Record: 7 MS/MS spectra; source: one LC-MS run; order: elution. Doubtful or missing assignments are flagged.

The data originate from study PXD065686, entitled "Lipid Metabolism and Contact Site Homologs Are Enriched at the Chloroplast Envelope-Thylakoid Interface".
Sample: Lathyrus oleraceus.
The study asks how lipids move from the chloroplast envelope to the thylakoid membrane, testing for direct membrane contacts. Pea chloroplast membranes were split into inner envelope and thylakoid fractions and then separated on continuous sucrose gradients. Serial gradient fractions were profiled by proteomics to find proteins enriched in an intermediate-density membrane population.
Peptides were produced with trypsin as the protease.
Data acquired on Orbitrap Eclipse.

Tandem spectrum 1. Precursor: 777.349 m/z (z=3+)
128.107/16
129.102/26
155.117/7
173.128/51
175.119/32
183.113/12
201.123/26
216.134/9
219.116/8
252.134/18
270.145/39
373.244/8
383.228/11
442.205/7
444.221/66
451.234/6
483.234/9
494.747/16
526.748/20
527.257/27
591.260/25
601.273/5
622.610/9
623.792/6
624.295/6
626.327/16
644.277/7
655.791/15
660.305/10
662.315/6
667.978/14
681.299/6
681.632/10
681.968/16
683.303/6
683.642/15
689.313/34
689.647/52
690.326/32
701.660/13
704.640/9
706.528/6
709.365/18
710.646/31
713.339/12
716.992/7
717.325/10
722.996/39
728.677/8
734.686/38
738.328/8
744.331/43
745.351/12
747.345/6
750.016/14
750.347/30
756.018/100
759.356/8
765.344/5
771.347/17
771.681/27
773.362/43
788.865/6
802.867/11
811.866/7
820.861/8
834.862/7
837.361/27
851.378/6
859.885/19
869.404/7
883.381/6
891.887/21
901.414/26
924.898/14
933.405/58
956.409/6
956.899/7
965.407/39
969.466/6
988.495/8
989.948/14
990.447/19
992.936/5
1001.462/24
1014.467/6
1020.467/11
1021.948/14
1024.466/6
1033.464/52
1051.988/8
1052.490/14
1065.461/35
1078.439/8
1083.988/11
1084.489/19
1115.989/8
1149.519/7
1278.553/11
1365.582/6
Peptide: VTSIM[Oxidation]NDKDEESKMVM[Dioxidation]PGDR 55% or VTSIM[Oxidation]NDKDEESKM[Dioxidation]VMPGDR 35%
Same sequence; the site is what is uncertain.
Explained peaks (top candidate): {"precursor-CH4SO^3+": 756.018, "y(4)": 444.221, "y(16)-CH4SO^2+": 933.405, "y(18)-CH4SO^2+": 1033.464, "a(2)": 173.128, "y(19)^3+": 744.331, "b(3)-H2O": 270.145, "y(16)^2+": 965.407, "y(18)^2+": 1065.461, "y(1)": 175.119, "y(18)^3+": 710.646, "y(7)": 837.361, "precursor-NH3^3+": 771.681, "b(2)": 201.123, "y(15)^2+": 891.887, "y(9)^2+": 526.748, "y(17)-CH4SO^2+ isotope": 990.447, "y(19)-CH4SO^2+ isotope": 1084.489, "precursor-H2O^3+": 771.347, "y(17)^3+ isotope": 681.968, "y(11)^2+": 655.791, "y(17)-CH4SO^2+": 989.948, "y(17)^2+": 1021.948, "y(9)": 1052.490, "b(2)-H2O": 183.113, "b(9)": 1020.467, "b(4)-H2O": 383.228, "y(19)-CH4SO^2+": 1083.988, "b(11)": 1278.553, "y(17)^3+": 681.632, "y(8)^2+": 483.234, "y(19)^2+": 1115.989, "y(14)^2+": 834.862, "y(16)-NH3^2+": 956.899, "b(10)": 1149.519, "b(12)": 1365.582, "y(16)-H2O^2+": 956.409, "b(13)^2+": 747.345, "b(12)^2+": 683.303, "y(15)-NH3^2+": 883.381, "b(6)": 662.315}

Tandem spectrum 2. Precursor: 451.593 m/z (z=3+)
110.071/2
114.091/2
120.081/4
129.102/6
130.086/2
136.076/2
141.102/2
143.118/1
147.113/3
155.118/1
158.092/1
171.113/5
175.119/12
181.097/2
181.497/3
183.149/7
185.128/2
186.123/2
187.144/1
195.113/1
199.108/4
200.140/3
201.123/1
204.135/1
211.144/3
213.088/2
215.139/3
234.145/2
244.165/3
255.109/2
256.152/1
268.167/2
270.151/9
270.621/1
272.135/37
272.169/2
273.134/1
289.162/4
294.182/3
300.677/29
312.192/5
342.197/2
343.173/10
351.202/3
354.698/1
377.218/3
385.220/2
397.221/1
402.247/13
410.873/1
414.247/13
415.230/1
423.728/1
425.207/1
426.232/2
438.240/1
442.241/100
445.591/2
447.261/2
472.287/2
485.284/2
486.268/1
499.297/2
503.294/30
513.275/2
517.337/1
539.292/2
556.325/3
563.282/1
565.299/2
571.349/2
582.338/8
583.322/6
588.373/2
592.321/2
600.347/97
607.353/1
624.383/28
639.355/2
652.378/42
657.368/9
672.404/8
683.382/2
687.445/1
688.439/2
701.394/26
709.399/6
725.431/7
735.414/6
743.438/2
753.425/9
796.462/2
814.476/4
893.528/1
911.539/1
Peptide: RN[Deamidated]AVPITPTLNR 90%
Chemical formula: C58H101N19O18 | Monoisotopic mass: 1351.7572 Da
Explained peaks: {"b(4)": 442.241, "y(5)": 600.347, "b(6)": 652.378, "b(2)": 272.135, "y(4)": 503.294, "y(5)^2+": 300.677, "a(6)": 624.383, "y(6)": 701.394, "a(4)": 414.247, "y(3)": 402.247, "y(1)": 175.119, "b(3)": 343.173, "b(7)": 753.425, "b(5)^2+": 270.151, "y(5)-H2O": 582.338, "a(7)": 725.431, "internal PI-CO": 183.149, "b(7)-H2O": 735.414, "y(5)-NH3": 583.322, "internal PIT": 312.192, "internal AV": 171.113, "internal TP": 199.108, "y(2)": 289.162, "y(7)": 814.476, "b(7)^2+": 377.218, "internal PIT-H2O": 294.182, "internal PI": 211.144, "y(6)^2+": 351.202, "internal IT": 215.139, "b(5)": 539.292, "y(3)-NH3": 385.220, "internal PTLN": 426.232, "b(2)-NH3": 255.109, "internal AVP": 268.167, "internal TP-H2O": 181.097, "y(7)-H2O": 796.462, "y(4)-H2O": 485.284, "y(8)-H2O^2+": 447.261, "precursor-H2O^3+": 445.591, "y(6)-H2O": 683.382, "y(6)-H2O^2+": 342.197, "internal IT-CO": 187.144, "y(4)-NH3": 486.268, "internal AV-CO": 143.118, "y(8)": 911.539, "y(8)-H2O": 893.528, "y(1)-NH3": 158.092}

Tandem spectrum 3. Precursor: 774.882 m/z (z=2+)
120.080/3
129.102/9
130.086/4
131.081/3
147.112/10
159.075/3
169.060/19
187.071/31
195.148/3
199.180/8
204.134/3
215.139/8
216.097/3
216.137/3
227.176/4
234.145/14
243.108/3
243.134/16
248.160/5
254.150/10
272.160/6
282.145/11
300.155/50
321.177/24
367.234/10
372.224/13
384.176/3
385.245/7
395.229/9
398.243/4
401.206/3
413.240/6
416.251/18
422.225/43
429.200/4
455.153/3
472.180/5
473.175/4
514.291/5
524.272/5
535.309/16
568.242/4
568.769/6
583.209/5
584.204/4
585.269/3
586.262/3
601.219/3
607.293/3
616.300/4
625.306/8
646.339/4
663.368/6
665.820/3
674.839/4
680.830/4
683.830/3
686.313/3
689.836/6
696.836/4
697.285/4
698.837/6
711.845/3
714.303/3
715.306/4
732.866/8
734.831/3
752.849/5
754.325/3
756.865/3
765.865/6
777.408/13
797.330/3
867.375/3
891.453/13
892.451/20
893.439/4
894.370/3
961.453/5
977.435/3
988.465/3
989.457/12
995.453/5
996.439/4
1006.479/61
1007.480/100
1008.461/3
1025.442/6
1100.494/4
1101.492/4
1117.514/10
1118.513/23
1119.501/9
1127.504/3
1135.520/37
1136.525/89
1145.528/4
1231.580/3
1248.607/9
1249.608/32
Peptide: EGLLETFYGVYEK via the M+1 peak 65%
Explained peaks: {"y(8) isotope": 1007.480, "y(9) isotope": 1136.525, "y(8)": 1006.479, "b(3)": 300.155, "y(9)": 1135.520, "y(10) isotope": 1249.608, "b(2)": 187.071, "y(9)-NH3": 1118.513, "b(2)-H2O": 169.060, "y(8)-NH3": 989.457, "b(3)-H2O": 282.145, "y(1)": 147.112, "y(9)-H2O": 1117.514, "b(4)-H2O": 395.229, "y(10)": 1248.607, "y(1)-H2O": 129.102, "a(4)": 385.245, "b(4)": 413.240, "a(3)": 272.160, "precursor-NH3^2+": 765.865, "b(5)-H2O": 524.272, "y(10)-NH3^2+": 616.300, "y(1)-NH3": 130.086, "y(8)-H2O": 988.465, "immonium F": 120.080, "y(10)-NH3": 1231.580, "a(2)": 159.075}

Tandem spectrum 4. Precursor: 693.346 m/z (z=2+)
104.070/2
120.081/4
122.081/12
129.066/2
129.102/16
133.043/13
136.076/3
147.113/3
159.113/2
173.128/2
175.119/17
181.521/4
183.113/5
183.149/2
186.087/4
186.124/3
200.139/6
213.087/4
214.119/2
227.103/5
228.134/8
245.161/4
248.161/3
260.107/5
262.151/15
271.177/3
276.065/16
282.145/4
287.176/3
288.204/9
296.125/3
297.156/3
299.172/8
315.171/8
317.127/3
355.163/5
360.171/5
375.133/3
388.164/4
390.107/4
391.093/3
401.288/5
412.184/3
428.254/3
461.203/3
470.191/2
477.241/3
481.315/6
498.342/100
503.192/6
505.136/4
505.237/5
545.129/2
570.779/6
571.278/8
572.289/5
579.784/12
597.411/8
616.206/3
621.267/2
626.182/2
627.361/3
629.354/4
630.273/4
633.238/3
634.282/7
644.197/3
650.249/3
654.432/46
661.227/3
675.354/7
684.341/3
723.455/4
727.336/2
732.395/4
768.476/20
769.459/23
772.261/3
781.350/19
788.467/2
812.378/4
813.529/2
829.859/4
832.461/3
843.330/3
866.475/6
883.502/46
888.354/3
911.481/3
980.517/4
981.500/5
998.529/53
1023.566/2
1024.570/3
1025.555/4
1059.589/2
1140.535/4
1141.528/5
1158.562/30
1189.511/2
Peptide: AGVC[Carbamidomethyl]DNN[Deamidated]GVPIIR 90% or AGVC[Carbamidomethyl]DN[Deamidated]NGVPIIR 5%
Same sequence; the site is what is uncertain.
Chemical formula: C57H96N18O20S | Monoisotopic mass: 1384.6769 Da
Explained peaks (top candidate): {"y(4)": 498.342, "y(9)": 998.529, "y(8)": 883.502, "y(6)": 654.432, "y(10)": 1158.562, "y(7)": 769.459, "y(1)": 175.119, "internal C[Carbamidomethyl]D": 276.065, "immonium C(cam)": 133.043, "y(10)^2+": 579.784, "y(2)": 288.204, "y(10)-H2O^2+ isotope": 571.278, "y(5)": 597.411, "b(3)": 228.134, "b(5)": 503.192, "y(10)-H2O^2+": 570.779, "y(4)-NH3": 481.315, "a(3)": 200.139, "y(8)-NH3": 866.475, "y(3)": 401.288, "a(4)": 360.171, "y(10)-NH3": 1141.528, "y(9)-NH3": 981.500, "internal VC[Carbamidomethyl]": 260.107, "y(9)-H2O": 980.517, "internal C[Carbamidomethyl]DNN[Deamidated]": 505.136, "b(4)": 388.164, "internal C[Carbamidomethyl]DN": 390.107, "precursor-H2O^2+": 684.341, "b(9)": 888.354, "b(8)-NH3": 772.261, "internal GVC[Carbamidomethyl]": 317.127, "y(2)-NH3": 271.177, "internal VC[Carbamidomethyl]D": 375.133, "b(2)": 129.066}

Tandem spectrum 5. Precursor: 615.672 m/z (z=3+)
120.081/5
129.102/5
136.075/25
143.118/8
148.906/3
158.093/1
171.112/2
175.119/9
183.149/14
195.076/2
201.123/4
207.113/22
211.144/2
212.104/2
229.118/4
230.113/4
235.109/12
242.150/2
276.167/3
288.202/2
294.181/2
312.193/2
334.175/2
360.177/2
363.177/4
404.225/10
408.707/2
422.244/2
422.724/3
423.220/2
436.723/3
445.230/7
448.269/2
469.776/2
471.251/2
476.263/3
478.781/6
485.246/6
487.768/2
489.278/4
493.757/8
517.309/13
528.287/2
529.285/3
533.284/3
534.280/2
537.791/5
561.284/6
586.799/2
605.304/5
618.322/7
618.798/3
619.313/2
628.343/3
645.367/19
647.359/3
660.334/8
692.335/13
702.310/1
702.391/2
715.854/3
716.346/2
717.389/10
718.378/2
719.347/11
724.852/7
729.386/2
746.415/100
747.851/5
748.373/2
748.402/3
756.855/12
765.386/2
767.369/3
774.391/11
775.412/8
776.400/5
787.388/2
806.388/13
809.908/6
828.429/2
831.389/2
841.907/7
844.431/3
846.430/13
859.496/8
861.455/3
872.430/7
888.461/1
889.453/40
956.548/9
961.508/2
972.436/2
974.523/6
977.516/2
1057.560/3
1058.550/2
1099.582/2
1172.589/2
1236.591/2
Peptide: GLPHQIQ[Deamidated]NPITQIQTR 60% or GLPHQ[Deamidated]IQNPITQIQTR 30%
Same sequence; the site is what is uncertain.
Explained peaks (top candidate): {"y(6)": 746.415, "b(8)": 889.453, "y(5)": 645.367, "internal LP-CO": 183.149, "y(4)": 517.309, "internal PHQIQ[Deamidated]N": 719.347, "y(3)": 404.225, "y(8)": 956.548, "y(1)": 175.119, "y(7)": 859.496, "b(7)": 775.412, "b(9)^2+": 493.757, "a(2)": 143.118, "b(8)-NH3": 872.430, "b(8)^2+": 445.230, "b(9)-NH3^2+": 485.246, "y(8)^2+": 478.781, "internal PHQIQ[Deamidated]": 605.304, "internal PHQ": 363.177, "internal TQ": 230.113, "b(5)": 533.284, "y(2)": 276.167, "internal LPHQ": 476.263, "y(5)-NH3": 628.343, "a(8)": 861.455, "internal LP": 211.144, "y(6)-NH3": 729.386, "b(2)": 171.112, "y(8)-H2O^2+": 469.776, "internal PIT-H2O": 294.181, "b(10)": 1099.582, "internal PIT": 312.193, "internal NP": 212.104, "internal QI": 242.150, "y(1)-NH3": 158.093}

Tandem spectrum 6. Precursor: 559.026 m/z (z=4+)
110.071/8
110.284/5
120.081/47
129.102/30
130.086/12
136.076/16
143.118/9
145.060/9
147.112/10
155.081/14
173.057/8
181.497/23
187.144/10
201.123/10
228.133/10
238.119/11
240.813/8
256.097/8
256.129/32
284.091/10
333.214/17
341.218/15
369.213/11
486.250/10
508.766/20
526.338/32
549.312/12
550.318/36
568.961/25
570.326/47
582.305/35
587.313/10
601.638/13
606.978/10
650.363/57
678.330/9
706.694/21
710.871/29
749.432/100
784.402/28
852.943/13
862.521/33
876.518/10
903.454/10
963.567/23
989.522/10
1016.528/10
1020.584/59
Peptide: N[Deamidated]GEINHFSGLFLC[Carbamidomethyl]RPTGQGK 85%
Chemical formula: C97H149N29O30S | Monoisotopic mass: 2232.0746 Da
Explained peaks: {"immonium F": 120.081, "y(10)^2+": 582.305, "internal PTG": 256.129, "y(1)-H2O": 129.102, "y(13)^2+": 710.871, "y(14)^2+": 784.402, "y(15)^3+": 568.961, "y(19)^3+": 706.694, "y(9)^2+": 508.766, "y(15)^2+": 852.943, "y(1)-NH3": 130.086, "internal PTG-H2O": 238.119, "y(6)": 587.313, "y(16)^3+": 606.978, "y(1)": 147.112, "y(8)": 903.454, "y(9)": 1016.528, "b(3)-H2O": 284.091, "a(2)": 145.060, "b(2)": 173.057, "immonium H": 110.071}

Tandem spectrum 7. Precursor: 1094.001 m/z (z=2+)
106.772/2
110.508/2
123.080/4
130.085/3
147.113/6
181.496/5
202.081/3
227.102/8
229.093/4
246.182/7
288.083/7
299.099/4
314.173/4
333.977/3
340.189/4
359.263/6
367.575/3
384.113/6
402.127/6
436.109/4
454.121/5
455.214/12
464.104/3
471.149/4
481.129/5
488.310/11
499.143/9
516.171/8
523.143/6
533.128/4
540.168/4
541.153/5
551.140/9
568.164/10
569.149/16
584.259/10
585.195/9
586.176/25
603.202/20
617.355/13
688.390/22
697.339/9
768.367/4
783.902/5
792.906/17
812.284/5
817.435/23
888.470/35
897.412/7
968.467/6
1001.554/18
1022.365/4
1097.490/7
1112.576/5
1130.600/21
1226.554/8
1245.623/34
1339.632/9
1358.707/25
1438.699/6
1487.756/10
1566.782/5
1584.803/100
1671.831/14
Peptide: N[Deamidated]GDNNSPELDELAEAEELVK 95%
Chemical formula: C90H143N23O40 | Monoisotopic mass: 2185.9863 Da
Explained peaks: {"y(14)": 1584.803, "y(8)": 888.470, "y(11)": 1245.623, "b(6)-NH3": 586.176, "y(12)": 1358.707, "y(7)": 817.435, "y(6)": 688.390, "y(10)": 1130.600, "b(6)": 603.202, "y(9)": 1001.554, "y(14)^2+": 792.906, "y(15)": 1671.831, "y(5)": 617.355, "internal PELD": 455.214, "y(4)": 488.310, "internal PELDE": 584.259, "y(13)": 1487.756, "b(6)-H2O": 585.195, "internal PELDEL": 697.339, "b(5)-NH3": 499.143, "b(5)": 516.171, "internal PE": 227.102, "b(3)": 288.083, "y(2)": 246.182, "b(4)-H2O": 384.113, "y(3)": 359.263, "y(1)": 147.113, "b(4)": 402.127, "y(14)-H2O^2+": 783.902, "y(14)-H2O": 1566.782, "internal PEL": 340.189, "internal NN": 229.093, "internal ELA": 314.173, "internal NS": 202.081, "y(1)-NH3": 130.085}